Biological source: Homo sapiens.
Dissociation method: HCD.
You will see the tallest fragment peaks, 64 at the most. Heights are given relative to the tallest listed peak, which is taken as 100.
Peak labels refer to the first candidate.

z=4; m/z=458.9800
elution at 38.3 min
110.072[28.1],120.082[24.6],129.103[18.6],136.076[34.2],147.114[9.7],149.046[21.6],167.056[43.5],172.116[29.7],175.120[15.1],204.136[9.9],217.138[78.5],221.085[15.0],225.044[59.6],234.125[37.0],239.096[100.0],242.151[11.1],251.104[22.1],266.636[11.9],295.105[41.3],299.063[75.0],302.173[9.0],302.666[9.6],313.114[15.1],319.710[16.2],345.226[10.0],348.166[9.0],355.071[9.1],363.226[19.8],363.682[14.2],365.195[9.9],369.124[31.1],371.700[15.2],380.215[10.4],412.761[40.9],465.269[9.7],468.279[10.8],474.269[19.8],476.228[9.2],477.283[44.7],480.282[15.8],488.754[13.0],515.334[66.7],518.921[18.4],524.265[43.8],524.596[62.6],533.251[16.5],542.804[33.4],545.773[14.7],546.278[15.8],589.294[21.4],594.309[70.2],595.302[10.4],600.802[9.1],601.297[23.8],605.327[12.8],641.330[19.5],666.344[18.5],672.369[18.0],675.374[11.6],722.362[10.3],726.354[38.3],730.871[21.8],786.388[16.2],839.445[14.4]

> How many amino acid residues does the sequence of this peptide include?
It contains 15 residues.

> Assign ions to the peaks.
m/z 175.120: y1
m/z 345.226: y3
m/z 474.269: y4
m/z 589.294: y5
m/z 726.354: y6
m/z 363.682: y6^2
m/z 839.445: y7
m/z 488.754: y8^2
m/z 545.773: y9^2
m/z 666.344: y11^2
m/z 730.871: y12^2
m/z 600.802: y10-H2O^2
m/z 601.297: y10-NH3^2
m/z 722.362: y12-NH3^2
m/z 786.388: y13-NH3^2
m/z 217.138: a2
m/z 365.195: NHI internal
m/z 110.072: immonium H
m/z 546.278: y9^2 isotope

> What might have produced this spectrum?
1) MIQELQNHIHDEGLR	very likely, 90%

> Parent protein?
Cullin-2 (CUL2, Q13617), residues 311 to 325.

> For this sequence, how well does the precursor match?
Compared with the calculated m/z (458.9823), the error amounts to -4.9 ppm.

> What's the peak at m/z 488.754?
You are looking at y8^2 at m/z 488.754, which corresponds to the last 8 residues (HIHDEGLR), charge 2+.